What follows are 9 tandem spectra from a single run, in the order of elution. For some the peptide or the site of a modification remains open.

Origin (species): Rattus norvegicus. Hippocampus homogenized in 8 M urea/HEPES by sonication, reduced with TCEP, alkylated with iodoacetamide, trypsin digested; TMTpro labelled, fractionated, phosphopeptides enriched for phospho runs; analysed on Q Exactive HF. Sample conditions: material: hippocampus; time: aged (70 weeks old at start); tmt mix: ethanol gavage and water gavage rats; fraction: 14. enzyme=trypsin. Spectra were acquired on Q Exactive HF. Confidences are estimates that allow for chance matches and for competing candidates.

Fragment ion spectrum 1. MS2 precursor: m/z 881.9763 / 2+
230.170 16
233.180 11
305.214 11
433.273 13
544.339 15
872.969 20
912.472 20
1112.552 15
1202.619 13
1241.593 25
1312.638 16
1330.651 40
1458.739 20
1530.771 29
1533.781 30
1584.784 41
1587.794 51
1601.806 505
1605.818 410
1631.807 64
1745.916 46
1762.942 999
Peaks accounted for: 305.214 is tag ion, 433.273 is b1, 872.969 is prec-H2O++, 912.472 is b5, 1112.552 is b7, 1202.619 is y8, 1241.593 is b8, 1312.638 is b9, 1762.942 is prec
Possible peptides: {"(+304.21)-QQSLEAEEAK(+304.21) with a sodium ion in place of a proton (+21.982 Da); the site is not settled": "40%"}

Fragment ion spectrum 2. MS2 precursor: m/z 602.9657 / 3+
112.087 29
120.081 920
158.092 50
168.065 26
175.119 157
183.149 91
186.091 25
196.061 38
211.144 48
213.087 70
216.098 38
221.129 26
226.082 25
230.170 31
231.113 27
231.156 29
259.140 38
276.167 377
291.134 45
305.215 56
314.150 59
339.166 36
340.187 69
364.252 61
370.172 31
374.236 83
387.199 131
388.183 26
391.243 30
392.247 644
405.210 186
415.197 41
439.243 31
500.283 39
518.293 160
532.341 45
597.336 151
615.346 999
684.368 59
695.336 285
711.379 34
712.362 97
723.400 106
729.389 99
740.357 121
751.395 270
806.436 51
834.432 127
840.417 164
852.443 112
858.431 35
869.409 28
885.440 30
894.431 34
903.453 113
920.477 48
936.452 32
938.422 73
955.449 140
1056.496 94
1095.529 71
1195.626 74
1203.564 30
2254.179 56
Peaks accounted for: 112.087 is Imm-R-NH3, 120.081 is Imm-F, 158.092 is y1-NH3, 175.119 is y1, 183.149 is internal PL-CO, 211.144 is internal PL, 213.087 is internal PD, 259.140 is y2-NH3, 276.167 is y2, 305.215 is tag ion, 340.187 is internal PLE, 364.252 is a1, 387.199 is y3-H2O, 388.183 is y3-NH3, 392.247 is b1, 405.210 is y3, 500.283 is y4-H2O, 518.293 is y4, 597.336 is y5-H2O, 615.346 is y5, 711.379 is y6-H2O, 712.362 is y6-NH3, 723.400 is a4, 729.389 is y6, 751.395 is b4, 834.432 is b5-H2O, 840.417 is y7-H2O, 852.443 is b5, 858.431 is y7, 938.422 is y8-NH3, 955.449 is y8, 1056.496 is y9, 1203.564 is y10
Possible peptides: {"(+304.21)-SPDFTN(-17.03)ENPLETR": "75%"}

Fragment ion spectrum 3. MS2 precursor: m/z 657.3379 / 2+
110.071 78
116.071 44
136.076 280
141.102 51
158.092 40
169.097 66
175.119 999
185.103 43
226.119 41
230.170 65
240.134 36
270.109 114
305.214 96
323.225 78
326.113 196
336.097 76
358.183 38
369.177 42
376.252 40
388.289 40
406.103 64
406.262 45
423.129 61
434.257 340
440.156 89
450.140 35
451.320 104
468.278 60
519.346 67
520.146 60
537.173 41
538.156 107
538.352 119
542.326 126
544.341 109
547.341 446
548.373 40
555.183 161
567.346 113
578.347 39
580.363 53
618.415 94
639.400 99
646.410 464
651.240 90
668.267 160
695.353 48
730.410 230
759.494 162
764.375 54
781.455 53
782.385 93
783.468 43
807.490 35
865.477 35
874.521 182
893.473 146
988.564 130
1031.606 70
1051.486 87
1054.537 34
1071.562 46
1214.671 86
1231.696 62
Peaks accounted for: 158.092 is y1-NH3, 175.119 is y1, 305.214 is tag ion, 326.113 is y2, 406.262 is a1, 423.129 is y3-NH3, 434.257 is b1, 440.156 is y3, 519.346 is a2, 537.173 is y4-H2O, 538.156 is y4-NH3, 547.341 is b2, 555.183 is y4, 618.415 is a3, 646.410 is b3, 651.240 is y5-NH3, 668.267 is y5, 759.494 is b4, 874.521 is b5, 988.564 is b6
Possible peptides: {"(+304.21)-ELVLDNC(+47.98)R": "90%"}
Molecular formula: C47[13C]7H93N13[15N]2O20S | Explained intensity: 55% | Cleavages seen: 7 of 7 | Protein: Acidic leucine-rich nuclear phosphoprotein 32 family member A (Anp32a, P49911) | Protein positions: 21-28

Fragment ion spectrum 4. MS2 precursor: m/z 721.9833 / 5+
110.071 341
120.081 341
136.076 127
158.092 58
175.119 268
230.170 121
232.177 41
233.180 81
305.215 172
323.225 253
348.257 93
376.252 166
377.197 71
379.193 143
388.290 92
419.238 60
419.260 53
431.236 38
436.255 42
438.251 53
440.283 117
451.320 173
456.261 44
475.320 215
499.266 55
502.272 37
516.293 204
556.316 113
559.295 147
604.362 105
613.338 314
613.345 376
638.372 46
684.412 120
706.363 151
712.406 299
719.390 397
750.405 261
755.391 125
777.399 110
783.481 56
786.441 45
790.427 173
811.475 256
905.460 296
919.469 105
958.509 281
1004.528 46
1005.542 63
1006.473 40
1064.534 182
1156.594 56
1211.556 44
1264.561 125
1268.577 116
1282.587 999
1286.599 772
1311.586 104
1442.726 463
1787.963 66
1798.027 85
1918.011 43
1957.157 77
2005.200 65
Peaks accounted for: 110.071 is Imm-H, 120.081 is Imm-F, 158.092 is y1-NH3, 175.119 is y1, 305.215 is tag ion, 419.260 is b1, 431.236 is y4, 502.272 is y5, 556.316 is b2, 559.295 is y6, 613.338 is b3, 684.412 is a4, 706.363 is y7, 712.406 is b4, 777.399 is y8, 783.481 is a5, 811.475 is b5, 905.460 is y10, 958.509 is b6, 1004.528 is y11, 1787.963 is b11
Possible peptides: {"(+304.21)-NHGVVM(+15.99)PDANK(+304.21)EN(+0.98)TLNQLVGAAFGAAGQR via the M+1 peak": "30%", "(+304.21)-NHGVVM(+15.99)PDANK(+304.21)ENTLN(+0.98)QLVGAAFGAAGQR via the M+1 peak": "30%", "(+304.21)-NHGVVM(+15.99)PDAN(+0.98)K(+304.21)ENTLNQLVGAAFGAAGQR via the M+1 peak": "20%", "(+304.21)-NHGVVM(+15.99)PDANK(+304.21)ENTLNQLVGAAFGAAGQR via the M+2 peak": "5%"}
Protein: Methylmalonate-semialdehyde/malonate-semialdehyde dehydrogenase [acylating], mitochondrial (Aldh6a1, Q02253) | Protein positions: 288-316

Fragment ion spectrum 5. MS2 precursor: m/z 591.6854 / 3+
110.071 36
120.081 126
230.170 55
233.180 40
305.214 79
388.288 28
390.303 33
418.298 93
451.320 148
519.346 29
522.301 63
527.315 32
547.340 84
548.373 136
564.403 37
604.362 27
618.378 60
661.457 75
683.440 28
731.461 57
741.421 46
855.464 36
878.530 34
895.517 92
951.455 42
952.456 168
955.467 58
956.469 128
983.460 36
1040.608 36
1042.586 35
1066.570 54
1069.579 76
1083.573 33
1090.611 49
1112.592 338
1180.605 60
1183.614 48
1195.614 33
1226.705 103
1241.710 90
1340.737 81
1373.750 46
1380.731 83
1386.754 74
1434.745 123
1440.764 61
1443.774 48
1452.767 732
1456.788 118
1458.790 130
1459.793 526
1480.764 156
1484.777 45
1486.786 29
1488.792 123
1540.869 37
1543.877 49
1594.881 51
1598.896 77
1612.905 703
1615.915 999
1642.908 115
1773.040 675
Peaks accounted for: 120.081 is Imm-F, 305.214 is tag ion, 390.303 is a1, 418.298 is b1, 451.320 is y1, 519.346 is a2, 547.340 is b2, 548.373 is y2, 618.378 is b3, 661.457 is y3, 731.461 is b4, 878.530 is b5, 895.517 is y5, 1042.586 is y6, 1112.592 is b7, 1226.705 is y8, 1773.040 is prec
Possible peptides: {"(+304.21)-LEALFPDLPK(+304.21) with a sodium ion in place of a proton (+21.982 Da) (unlocalised)": "90%"}

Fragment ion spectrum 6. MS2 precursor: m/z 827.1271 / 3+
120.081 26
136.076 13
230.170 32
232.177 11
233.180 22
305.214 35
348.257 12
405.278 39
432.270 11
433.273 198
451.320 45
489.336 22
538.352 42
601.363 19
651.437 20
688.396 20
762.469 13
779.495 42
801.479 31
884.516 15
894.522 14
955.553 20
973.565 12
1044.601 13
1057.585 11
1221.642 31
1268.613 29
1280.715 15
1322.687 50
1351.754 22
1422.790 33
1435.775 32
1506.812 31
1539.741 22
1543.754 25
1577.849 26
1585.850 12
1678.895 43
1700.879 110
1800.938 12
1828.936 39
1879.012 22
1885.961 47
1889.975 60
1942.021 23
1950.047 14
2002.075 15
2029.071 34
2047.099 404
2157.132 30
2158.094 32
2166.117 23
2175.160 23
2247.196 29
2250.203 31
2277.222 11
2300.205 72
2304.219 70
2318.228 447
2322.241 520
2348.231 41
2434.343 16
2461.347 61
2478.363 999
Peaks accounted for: no assignments
Possible peptides: unknown

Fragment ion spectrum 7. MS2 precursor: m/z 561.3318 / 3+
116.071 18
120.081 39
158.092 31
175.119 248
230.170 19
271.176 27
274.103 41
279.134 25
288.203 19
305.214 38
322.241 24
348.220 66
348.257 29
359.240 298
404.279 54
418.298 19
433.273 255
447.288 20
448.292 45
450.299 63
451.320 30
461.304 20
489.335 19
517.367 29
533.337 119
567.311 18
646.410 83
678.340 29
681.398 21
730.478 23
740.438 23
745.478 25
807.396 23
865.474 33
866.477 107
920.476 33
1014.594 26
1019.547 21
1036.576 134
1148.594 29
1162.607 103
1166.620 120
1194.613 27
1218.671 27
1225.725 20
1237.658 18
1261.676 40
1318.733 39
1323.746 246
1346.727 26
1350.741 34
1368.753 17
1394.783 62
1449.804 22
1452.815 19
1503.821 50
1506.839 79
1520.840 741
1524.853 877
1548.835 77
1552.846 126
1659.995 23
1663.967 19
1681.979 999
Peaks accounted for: no assignments
Possible peptides: unassigned

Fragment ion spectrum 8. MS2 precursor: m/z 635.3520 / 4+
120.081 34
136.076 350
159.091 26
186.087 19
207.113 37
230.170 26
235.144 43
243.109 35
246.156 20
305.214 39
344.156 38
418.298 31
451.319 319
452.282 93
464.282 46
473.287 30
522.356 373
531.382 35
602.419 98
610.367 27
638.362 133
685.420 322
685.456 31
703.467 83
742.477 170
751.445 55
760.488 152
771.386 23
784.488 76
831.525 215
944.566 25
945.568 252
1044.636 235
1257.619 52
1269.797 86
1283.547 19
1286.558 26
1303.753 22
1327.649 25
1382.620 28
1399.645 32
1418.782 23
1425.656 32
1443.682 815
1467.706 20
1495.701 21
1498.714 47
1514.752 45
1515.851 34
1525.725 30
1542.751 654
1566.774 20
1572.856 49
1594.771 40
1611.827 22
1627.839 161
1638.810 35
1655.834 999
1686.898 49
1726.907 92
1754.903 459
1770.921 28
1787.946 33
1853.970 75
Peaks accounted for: 120.081 is Imm-F, 136.076 is Imm-Y, 159.091 is Imm-W, 305.214 is tag ion, 451.319 is y1, 452.282 is b1, 522.356 is y2, 610.367 is a2, 638.362 is b2, 685.420 is y3, 751.445 is b3, 784.488 is y4, 1257.619 is b8, 1418.782 is y10, 1443.682 is b10, 1514.752 is a11, 1525.725 is b11-NH3, 1542.751 is b11, 1572.856 is y12, 1627.839 is a12, 1638.810 is b12-NH3, 1655.834 is b12, 1686.898 is y13, 1726.907 is a13, 1754.903 is b13, 1770.921 is y14-NH3, 1787.946 is y14, 1853.970 is b14
Possible peptides: {"(+304.21)-FWITNGPDADVLVVYAK(+304.21) and a sodium ion in place of a proton (+21.982 Da), position not fixed by the fragments": "90%"}
Protein: Isovaleryl-CoA dehydrogenase, mitochondrial (Ivd, P12007) | Protein positions: 195-211

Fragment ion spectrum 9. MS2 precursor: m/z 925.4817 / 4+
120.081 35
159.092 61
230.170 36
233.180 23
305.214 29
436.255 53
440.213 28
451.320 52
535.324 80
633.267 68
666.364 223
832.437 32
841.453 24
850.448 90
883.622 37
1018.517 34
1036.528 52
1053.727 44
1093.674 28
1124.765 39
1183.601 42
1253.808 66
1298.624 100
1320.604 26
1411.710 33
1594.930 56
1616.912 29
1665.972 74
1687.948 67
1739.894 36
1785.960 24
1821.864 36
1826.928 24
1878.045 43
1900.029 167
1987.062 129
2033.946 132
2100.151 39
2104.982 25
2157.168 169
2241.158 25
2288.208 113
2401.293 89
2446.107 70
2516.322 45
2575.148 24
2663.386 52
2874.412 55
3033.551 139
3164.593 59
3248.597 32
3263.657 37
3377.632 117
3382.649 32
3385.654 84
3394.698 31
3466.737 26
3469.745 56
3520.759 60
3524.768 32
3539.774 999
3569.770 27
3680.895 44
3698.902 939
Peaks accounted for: 120.081 is Imm-F, 159.092 is Imm-W, 305.214 is tag ion, 436.255 is b1, 451.320 is y1, 535.324 is b2, 633.267 is internal PSWFD, 666.364 is b3, 832.437 is b5-H2O, 850.448 is b5, 883.622 is y2, 1018.517 is b6-H2O, 1036.528 is b6, 1053.727 is y4, 1124.765 is y5, 1183.601 is b7, 1253.808 is y6, 1298.624 is b8, 1411.710 is b9, 1594.930 is y9, 1665.972 is y10, 1785.960 is y11-NH3, 1900.029 is y12, 1987.062 is y13, 2033.946 is b15, 2100.151 is y14, 2104.982 is b16, 2157.168 is y15, 2288.208 is y16, 2401.293 is y17, 2446.107 is b19, 2516.322 is y18, 2575.148 is b20, 2663.386 is y19, 3033.551 is y22, 3164.593 is y23, 3248.597 is b24, 3263.657 is y24, 3698.902 is prec
Possible peptides: {"(+304.21)-MVMPSWFDLMGLSPDAPEDEAGIK(+304.21)K(+304.21), carrying a sodium ion in place of a proton (+21.982 Da) at an undetermined site": "90%"}
Protein: Acyl-protein thioesterase 2 (Lypla2, Q9QYL8) | Protein positions: 70-94